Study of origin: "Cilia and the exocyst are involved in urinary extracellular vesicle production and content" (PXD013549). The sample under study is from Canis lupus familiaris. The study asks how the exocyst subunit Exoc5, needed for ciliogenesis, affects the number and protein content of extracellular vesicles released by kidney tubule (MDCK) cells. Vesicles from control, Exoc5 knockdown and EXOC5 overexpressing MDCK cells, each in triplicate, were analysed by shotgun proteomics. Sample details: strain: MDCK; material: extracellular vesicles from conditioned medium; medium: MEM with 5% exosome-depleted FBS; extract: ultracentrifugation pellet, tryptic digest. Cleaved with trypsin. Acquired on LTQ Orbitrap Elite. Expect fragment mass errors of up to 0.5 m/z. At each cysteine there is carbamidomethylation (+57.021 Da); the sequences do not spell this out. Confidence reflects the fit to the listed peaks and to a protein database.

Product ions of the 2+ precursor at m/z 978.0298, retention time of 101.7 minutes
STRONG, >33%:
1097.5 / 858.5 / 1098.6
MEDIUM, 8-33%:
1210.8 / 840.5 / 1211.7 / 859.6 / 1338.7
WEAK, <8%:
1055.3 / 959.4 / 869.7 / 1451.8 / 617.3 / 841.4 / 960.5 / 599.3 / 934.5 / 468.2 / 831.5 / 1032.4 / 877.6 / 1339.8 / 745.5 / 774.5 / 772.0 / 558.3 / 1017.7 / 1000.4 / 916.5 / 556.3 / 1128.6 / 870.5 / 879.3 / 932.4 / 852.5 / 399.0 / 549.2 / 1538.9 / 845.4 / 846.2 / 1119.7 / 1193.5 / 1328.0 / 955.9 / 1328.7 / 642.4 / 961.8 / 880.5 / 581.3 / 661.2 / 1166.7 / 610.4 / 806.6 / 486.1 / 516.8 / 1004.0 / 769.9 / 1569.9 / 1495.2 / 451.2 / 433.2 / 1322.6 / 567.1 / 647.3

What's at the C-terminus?
The residue is arginine (R).

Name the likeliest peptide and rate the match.
SESLSLKLPPNVVEESAR (confidence 0.99)

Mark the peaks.
549.2 y10++ | 599.3 b6-H2O | 617.3 b6 | 745.5 b7 | 840.5 b8-H2O | 858.5 b8 | 859.6 b8 iso1 | 934.5 y17++ | 1000.4 y9 | 1097.5 y10 | 1098.6 y10 iso1 | 1166.7 b11 | 1210.8 y11 | 1211.7 y11 iso1 | 1338.7 y12 | 1339.8 y12 iso1 | 1451.8 y13 | 1538.9 y14

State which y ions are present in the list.
y9, y10, y11, y12, y13, y14 and y17.

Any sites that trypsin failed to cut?
1 found, after K7.